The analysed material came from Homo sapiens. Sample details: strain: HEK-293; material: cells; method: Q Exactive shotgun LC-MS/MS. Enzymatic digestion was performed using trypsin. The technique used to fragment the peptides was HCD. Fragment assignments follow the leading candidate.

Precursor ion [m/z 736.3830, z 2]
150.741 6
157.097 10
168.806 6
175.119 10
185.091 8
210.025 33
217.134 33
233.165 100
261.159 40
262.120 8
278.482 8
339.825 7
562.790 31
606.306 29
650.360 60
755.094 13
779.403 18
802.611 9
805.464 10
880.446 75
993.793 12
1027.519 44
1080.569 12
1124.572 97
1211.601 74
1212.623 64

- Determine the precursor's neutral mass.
  Neutral mass: 1470.751 Da; formula: (m/z − 1.00728) × 2.

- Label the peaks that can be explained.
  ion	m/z
y1 +R	175.12
y5	650.36
y6 +Q(deam)	779.40
y7 +T	880.45
y8 +F	1027.52
y9 +P	1124.57
y9++	562.79
y10 +S	1211.60
y10++	606.31
b2 +FI	261.16
a2	233.17
internal SP-CO	157.10
internal SP	185.09
internal FN	262.12

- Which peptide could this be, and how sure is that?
  FISPFTQ(deam)FNITR (very strong)

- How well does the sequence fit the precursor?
  Calculated m/z 736.3826 implies an error of +0.5 ppm.

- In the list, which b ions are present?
  b2.